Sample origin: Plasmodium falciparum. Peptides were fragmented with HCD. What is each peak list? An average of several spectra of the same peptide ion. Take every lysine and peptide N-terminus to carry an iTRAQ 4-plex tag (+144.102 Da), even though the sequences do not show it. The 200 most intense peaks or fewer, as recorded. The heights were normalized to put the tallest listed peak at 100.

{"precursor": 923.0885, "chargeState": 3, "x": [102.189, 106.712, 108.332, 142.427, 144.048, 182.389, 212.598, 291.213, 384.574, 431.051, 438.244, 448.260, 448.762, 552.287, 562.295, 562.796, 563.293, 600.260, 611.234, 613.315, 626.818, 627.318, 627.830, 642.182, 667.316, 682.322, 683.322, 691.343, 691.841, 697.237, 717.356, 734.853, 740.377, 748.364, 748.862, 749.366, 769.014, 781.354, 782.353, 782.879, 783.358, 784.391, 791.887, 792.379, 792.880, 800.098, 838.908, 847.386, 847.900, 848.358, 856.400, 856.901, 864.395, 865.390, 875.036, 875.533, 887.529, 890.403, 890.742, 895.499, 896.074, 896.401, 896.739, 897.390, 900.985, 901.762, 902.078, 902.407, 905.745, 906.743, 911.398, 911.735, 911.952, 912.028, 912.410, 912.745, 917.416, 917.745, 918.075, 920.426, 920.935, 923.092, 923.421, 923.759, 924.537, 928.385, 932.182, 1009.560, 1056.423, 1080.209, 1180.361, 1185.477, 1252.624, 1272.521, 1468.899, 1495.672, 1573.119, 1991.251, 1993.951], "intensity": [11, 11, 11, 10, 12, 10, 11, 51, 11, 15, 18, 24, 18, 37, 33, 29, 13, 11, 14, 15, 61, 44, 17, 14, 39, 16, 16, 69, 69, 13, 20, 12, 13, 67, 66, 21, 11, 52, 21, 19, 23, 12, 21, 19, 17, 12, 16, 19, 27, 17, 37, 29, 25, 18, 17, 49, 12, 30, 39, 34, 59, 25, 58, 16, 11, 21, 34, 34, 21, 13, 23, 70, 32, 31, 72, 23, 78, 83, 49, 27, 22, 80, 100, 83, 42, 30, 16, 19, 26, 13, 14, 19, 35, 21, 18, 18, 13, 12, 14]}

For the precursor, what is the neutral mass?
The expression (m/z − 1.00728) × 3 evaluates to 2766.244 Da.

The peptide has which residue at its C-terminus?
Lysine [K].

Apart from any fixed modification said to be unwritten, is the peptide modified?
Yes. To be listed: oxidation on M14 and oxidation on M18.

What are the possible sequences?
- KSYLDNNEENSEQM[Oxidation]NDNM[Oxidation]K, probability 99%

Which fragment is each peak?
923.421  p+++ iso1
923.759  p+++ iso2
917.745  p-NH3+++ iso1
923.092  p+++
917.416  p-NH3+++
691.343  b9++
691.841  b9++ iso1
748.364  b10++
748.862  b10++ iso1
626.818  b8++
781.354  y5
291.213  y1
918.075  p-NH3+++ iso2
627.318  b8++ iso1
667.316  y4
552.287  y3
856.400  b12++
1252.624  b8
895.499  b5
562.295  b7++
928.385  y6
562.796  b7++ iso1
856.901  b12++ iso1
920.426  b13++
847.900  b12-NH3++
1056.423  y7
864.395  y6-CH4SO
448.260  b5++
783.358  b11-NH3++
920.935  b13++ iso1
791.887  b11++
782.353  y5 iso1
749.366  b10++ iso2
1272.521  y9
717.356  y5-CH4SO
792.379  b11++ iso1
782.879  b11-H2O++
847.386  b12-H2O++
1185.477  y8
1009.560  b6
1495.672  b10
448.762  b5++ iso1
865.390  y6-CH4SO iso1
438.244  y2
792.880  b11++ iso2
627.830  b8++ iso2
682.322  b9-H2O++
563.293  b7++ iso2

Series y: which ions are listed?
y1, y2, y3, y4, y5, y6, y7, y8 and y9.

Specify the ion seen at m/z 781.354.
m/z 781.354, ion y5, the last 5 residues (NDNMK), charge 1+.